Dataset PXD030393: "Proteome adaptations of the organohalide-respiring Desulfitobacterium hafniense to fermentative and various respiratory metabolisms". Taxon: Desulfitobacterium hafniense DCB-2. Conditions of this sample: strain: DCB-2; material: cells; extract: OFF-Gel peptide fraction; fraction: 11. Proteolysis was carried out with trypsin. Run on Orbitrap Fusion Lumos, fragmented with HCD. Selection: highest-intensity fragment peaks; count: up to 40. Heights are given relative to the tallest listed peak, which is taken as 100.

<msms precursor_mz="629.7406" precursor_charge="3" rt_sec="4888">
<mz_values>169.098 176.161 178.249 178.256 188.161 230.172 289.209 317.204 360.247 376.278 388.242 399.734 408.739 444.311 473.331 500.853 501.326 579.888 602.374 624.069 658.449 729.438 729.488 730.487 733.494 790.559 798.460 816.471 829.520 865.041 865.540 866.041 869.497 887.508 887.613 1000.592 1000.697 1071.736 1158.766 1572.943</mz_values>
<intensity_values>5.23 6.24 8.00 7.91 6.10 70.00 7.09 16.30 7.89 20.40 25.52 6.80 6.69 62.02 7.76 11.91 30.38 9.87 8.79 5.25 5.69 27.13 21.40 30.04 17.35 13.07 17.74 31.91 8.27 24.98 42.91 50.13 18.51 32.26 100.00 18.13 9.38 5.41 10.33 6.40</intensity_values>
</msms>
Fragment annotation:
- 376.28: y1
- 790.56: y3
- 887.61: y4
- 444.31: y4++
- 1000.70: y5
- 500.85: y5++
- 1071.74: y6
- 816.47: b7
- 408.74: b7++
- 887.51: b8
- 1000.59: b9
- 798.46: b7-H2O
- 399.73: b7-H2O++
- 869.50: b8-H2O
- 624.07: p-NH3+++
- 230.17: whole tag
Sequences that fit:
  ARNFLTIALPK[TMT6plex]GK[TMT6plex] (fairly high)
Modifications: a TMT 6/10/11-plex tag on K11 and a TMT 6/10/11-plex tag on K13
Molecular formula: C82[13C]8H153N21[15N]2O20
Precursor mass error: +6.8 ppm
Cleavages seen: 5 of 12
Protein match: ATP phosphoribosyltransferase (hisG, B8FP18)
Observed mass: 1886.200 Da